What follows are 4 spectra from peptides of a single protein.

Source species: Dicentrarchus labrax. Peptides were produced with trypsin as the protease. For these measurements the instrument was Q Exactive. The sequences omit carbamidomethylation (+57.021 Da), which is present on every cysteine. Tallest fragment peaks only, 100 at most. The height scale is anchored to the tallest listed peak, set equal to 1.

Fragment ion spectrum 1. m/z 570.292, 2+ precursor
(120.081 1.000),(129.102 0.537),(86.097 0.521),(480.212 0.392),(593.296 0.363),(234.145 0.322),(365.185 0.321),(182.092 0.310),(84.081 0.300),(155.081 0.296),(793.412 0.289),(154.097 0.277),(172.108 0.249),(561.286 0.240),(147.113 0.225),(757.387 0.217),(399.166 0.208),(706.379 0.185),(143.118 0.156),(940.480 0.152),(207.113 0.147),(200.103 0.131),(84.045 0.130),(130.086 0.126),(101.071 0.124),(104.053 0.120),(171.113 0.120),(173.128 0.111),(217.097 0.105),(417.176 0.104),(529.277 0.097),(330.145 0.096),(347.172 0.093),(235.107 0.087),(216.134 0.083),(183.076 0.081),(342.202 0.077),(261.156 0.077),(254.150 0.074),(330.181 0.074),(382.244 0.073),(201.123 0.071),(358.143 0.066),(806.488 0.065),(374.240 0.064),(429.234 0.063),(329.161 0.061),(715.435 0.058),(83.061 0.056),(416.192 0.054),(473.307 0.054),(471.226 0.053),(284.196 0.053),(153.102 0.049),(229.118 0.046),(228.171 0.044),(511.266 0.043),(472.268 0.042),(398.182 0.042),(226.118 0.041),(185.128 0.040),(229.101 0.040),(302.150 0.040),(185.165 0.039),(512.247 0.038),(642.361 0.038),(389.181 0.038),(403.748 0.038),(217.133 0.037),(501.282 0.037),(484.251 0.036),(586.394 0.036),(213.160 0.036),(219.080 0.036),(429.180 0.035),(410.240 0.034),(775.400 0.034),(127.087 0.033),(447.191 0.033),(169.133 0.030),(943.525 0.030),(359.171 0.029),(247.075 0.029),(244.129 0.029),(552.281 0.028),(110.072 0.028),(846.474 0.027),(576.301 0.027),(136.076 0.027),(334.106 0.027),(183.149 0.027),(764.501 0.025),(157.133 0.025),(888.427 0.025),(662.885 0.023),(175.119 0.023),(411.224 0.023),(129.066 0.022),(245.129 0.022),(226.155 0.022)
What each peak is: 147.113 y1 +K, 234.145 y2 +S, 365.185 y3 +M, 480.212 y4 +D, 593.296 y5 +I, 706.379 y6 +L, 793.412 y7 +S, 940.480 y8 +F, 200.103 b2 +QA, 347.172 b3 +F, 775.400 b7, 129.102 y1-H2O, 130.086 y1-NH3, 216.134 y2-H2O, 182.092 b2-H2O, 183.076 b2-NH3, 329.161 b3-H2O, 330.145 b3-NH3, 416.192 b4-H2O, 417.176 b4-NH3, 529.277 b5-H2O, 642.361 b6-H2O, 757.387 b7-H2O, 888.427 b8-H2O, 101.071 a1, 172.108 a2, 561.286 precursor-H2O^2, 173.128 internal-SL-CO, 201.123 internal-SL, 207.113 internal-FS-CO, 217.097 internal-FS-H2O, 219.080 internal-MS, 229.118 internal-ID, 235.107 internal-FS, 247.075 internal-DM, 334.106 internal-DMS, 342.202 internal-LID, 429.234 internal-SLID, 447.191 internal-IDMS, 84.045 imm. Q-NH3, 84.081 imm. K-NH3, 86.097 imm. L/I, 104.053 imm. M, 120.081 imm. F
Best match: QAFSLIDMSK, confident
Looks chimeric with: VAIVKPGVPMEIVLNK [z=3] - 171.113 b2, 261.156 y2, 284.196 b3, 374.240 y3, 473.307 y4, 586.394 y5, 715.435 y6, 764.501 b8, 846.474 y7, 943.525 y8

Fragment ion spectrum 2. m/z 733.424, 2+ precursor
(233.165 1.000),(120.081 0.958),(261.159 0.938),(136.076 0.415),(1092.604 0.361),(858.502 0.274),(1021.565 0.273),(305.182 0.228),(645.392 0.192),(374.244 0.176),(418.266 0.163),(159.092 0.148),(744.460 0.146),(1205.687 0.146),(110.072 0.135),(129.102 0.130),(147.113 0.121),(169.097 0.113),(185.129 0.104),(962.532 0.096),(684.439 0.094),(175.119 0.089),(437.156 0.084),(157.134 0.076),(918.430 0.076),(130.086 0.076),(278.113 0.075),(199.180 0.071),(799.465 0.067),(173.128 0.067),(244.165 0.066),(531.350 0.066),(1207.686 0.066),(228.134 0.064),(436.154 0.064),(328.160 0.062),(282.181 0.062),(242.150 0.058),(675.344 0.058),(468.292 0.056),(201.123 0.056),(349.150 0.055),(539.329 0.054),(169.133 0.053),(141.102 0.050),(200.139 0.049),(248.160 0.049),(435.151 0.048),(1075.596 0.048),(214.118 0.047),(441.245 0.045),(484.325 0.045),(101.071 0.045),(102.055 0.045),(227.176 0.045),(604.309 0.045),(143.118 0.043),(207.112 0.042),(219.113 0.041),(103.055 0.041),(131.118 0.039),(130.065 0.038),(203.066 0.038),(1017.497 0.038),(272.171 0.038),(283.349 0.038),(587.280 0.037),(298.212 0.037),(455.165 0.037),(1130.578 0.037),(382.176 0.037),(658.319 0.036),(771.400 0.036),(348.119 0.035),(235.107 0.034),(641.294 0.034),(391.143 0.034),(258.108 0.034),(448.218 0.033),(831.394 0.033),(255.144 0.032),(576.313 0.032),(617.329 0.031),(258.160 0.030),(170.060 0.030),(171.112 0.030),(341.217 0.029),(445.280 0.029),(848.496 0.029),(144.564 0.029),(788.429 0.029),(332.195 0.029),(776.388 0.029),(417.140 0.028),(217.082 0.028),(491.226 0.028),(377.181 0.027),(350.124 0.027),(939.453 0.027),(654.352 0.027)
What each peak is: 147.113 y1 +K, 248.160 y2 +T, 305.182 y3 +G, 418.266 y4 +I, 531.350 y5 +L, 645.392 y6 +N, 744.460 y7 +V, 858.502 y8 +N, 1021.565 y9 +Y, 1092.604 y10 +A, 1205.687 y11 +I, 261.159 b2 +FL, 374.244 b3 +I, 445.280 b4 +A, 129.102 y1-H2O, 130.086 y1-NH3, 233.165 a2, 143.118 internal-IG-CO, 157.134 internal-IA-CO, 171.112 internal-IG, 185.129 internal-IA, 199.180 internal-LI-CO, 200.139 internal-NL-CO, 207.112 internal-AY-CO, 214.118 internal-NV, 227.176 internal-LI, 228.134 internal-NL, 235.107 internal-AY, 278.113 internal-YN, 298.212 internal-LIA, 328.160 internal-NVN, 341.217 internal-NLI, 349.150 internal-AYN, 377.181 internal-YNV, 441.245 internal-NVNL, 448.218 internal-AYNV, 491.226 internal-YNVN, 120.081 imm. F, 136.076 imm. Y
Best match: FLIAYNVNLIGTK, confident

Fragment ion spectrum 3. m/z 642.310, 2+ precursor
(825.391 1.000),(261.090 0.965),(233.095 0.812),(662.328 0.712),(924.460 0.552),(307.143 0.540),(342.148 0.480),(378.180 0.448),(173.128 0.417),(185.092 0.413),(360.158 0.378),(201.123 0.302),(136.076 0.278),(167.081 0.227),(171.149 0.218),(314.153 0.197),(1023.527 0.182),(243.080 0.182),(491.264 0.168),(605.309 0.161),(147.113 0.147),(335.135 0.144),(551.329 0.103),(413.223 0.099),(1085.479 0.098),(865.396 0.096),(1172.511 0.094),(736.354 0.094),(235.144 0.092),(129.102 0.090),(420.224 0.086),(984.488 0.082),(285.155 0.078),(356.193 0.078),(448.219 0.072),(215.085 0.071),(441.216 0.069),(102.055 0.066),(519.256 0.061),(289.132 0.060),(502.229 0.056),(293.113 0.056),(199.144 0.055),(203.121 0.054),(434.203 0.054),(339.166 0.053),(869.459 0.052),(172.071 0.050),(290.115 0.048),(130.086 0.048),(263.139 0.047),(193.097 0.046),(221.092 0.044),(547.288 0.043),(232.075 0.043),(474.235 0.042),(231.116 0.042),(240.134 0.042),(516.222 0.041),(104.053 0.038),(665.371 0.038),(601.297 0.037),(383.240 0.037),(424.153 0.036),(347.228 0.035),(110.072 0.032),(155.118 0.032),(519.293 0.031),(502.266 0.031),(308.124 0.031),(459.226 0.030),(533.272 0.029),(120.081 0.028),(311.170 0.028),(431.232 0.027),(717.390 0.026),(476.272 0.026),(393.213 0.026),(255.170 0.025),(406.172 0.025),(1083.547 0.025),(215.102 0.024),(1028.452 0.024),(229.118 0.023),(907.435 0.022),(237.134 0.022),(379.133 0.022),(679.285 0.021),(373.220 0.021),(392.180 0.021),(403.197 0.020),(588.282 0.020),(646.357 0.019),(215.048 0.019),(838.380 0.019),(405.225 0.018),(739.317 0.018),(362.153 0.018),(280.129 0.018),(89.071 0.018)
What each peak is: 147.113 y1 +K, 307.143 y2 +C, 378.180 y3 +A, 491.264 y4 +I, 605.309 y5 +N, 662.328 y6 +G, 825.391 y7 +Y, 924.460 y8 +V, 1023.527 y9 +V, 261.090 b2 +EM, 360.158 b3 +V, 459.226 b4 +V, 129.102 y1-H2O, 130.086 y1-NH3, 289.132 y2-H2O, 290.115 y2-NH3, 474.235 y4-NH3, 588.282 y5-NH3, 907.435 y8-NH3, 243.080 b2-H2O, 342.148 b3-H2O, 441.216 b4-H2O, 102.055 a1, 233.095 a2, 431.232 a4, 171.149 internal-VV-CO, 172.071 internal-GN, 193.097 internal-YG-CO, 199.144 internal-VV, 203.121 internal-MV-CO, 221.092 internal-YG, 231.116 internal-MV, 232.075 internal-AC, 235.144 internal-VY-CO, 263.139 internal-VY, 285.155 internal-GNI, 335.135 internal-YGN, 356.193 internal-GNIA, 434.203 internal-VYGN, 448.219 internal-YGNI, 104.053 imm. M, 136.076 imm. Y
Best match: EMVVYGNIACK, confident
Looks chimeric with: LSGYEMEESIK [z=2] - 201.123 b2, 347.228 y3, 476.272 y4, 736.354 y6, 865.396 y7, 1085.479 y9, 1172.511 y10

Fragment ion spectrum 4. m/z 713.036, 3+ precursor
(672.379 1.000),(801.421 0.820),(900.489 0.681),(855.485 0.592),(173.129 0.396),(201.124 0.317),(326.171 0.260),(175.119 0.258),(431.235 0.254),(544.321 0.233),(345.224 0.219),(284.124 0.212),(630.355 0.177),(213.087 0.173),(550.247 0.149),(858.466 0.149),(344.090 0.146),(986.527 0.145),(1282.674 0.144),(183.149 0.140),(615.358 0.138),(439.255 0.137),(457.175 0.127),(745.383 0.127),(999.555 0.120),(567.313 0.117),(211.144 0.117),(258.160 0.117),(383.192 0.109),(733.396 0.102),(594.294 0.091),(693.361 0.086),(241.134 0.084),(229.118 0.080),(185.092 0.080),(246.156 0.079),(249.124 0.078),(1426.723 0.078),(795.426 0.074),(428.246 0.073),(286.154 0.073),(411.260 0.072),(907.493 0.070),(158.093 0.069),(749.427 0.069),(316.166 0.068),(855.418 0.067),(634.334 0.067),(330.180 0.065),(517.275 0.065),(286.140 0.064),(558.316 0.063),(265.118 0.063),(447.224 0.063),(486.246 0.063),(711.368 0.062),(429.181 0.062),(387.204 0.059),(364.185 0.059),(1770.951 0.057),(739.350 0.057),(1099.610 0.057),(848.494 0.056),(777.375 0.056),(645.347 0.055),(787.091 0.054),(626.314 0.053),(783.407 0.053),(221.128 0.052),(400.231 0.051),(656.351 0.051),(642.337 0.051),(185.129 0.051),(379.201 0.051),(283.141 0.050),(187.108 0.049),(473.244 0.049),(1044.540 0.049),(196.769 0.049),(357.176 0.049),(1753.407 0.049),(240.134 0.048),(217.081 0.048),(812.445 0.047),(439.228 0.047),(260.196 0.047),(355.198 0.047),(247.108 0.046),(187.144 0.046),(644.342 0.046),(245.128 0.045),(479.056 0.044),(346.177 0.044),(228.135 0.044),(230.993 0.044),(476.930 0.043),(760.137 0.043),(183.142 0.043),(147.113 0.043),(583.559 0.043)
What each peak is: 175.119 y1 +R, 246.156 y2 +A, 431.235 y4 +NA, 544.321 y5 +L, 615.358 y6 +A, 672.379 y7 +G, 801.421 y8 +E, 900.489 y9 +V, 999.555 y10 +V, 1282.674 y13 +PDA, 1426.723 y15 +GS, 201.124 b2 +TV, 364.185 b3 +Y, 711.368 b6 +TFV, 855.418 b8 +GS, 158.093 y1-NH3, 783.407 y8-H2O, 346.177 b3-H2O, 447.224 b4-H2O, 594.294 b5-H2O, 693.361 b6-H2O, 173.129 a2, 185.092 internal-SP, 185.129 internal-AL, 213.087 internal-PD, 221.128 internal-TF-CO, 228.135 internal-LN, 229.118 internal-VE, 247.108 internal-YT-H2O, 249.124 internal-TF, 265.118 internal-YT, 284.124 internal-PDA, 286.140 internal-DAV, 357.176 internal-VEGA, 383.192 internal-PDAV
Best match: TVYTFVGSPDAVVEGALNAAR, confident

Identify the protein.
Formimidoyltransferase-cyclodeaminase (ftcd, A0A8C4H032).

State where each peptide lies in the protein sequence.
TVYTFVGSPDAVVEGALNAAR (53-73), QAFSLIDMSK (74-83), FLIAYNVNLIGTK (187-199), EMVVYGNIACK (472-482).

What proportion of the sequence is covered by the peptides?
Of the 545 residues in the protein, the peptides cover 55, or 10%.